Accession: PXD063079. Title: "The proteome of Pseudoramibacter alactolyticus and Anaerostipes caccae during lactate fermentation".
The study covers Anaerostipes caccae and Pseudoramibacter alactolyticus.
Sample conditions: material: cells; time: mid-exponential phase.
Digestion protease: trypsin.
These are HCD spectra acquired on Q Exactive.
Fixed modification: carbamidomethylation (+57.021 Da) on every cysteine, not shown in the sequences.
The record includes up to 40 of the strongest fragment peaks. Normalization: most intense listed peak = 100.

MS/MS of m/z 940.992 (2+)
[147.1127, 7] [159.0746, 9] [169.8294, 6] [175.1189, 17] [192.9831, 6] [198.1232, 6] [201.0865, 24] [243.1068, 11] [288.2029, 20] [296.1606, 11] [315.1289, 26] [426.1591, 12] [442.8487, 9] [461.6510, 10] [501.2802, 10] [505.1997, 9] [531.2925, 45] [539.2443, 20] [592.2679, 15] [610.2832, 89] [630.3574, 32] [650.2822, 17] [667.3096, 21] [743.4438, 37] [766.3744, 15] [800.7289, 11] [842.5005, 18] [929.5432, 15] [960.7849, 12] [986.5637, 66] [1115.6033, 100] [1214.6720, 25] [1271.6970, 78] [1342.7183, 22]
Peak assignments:
y1 +R: 175.12
y2 +L: 288.20
y4 +NE: 531.29
y5 +V: 630.36
y6 +I: 743.44
y8 +SV: 929.54
y9 +G: 986.56
y10 +E: 1115.60
y11 +V: 1214.67
y12 +G: 1271.70
b3 +[Gln->pyro-Glu]-QIA: 296.16
b5 +EN: 539.24
b6 +A: 610.28
b7 +G: 667.31
b8 +V: 766.37
b6-H2O: 592.27
b7-NH3: 650.28
internal-AE: 201.09
internal-NAG: 243.11
internal-AEN: 315.13
Proposed peptides:
1. [Gln->pyro-Glu]-QIAENAGVEGSVIVNELR (very strong, 99%)
Modifications: cyclisation to pyroglutamate on the N-terminus | Chemical formula: C80H133N23O29 | Monoisotopic mass: 1879.9640 Da | Explained intensity: 82% | Bonds covered: 12 of 17 | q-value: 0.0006 | Source protein: Chaperonin GroEL (groL, E6MF26) | Organism: Pseudoramibacter alactolyticus | Neutral mass: 1879.969 Da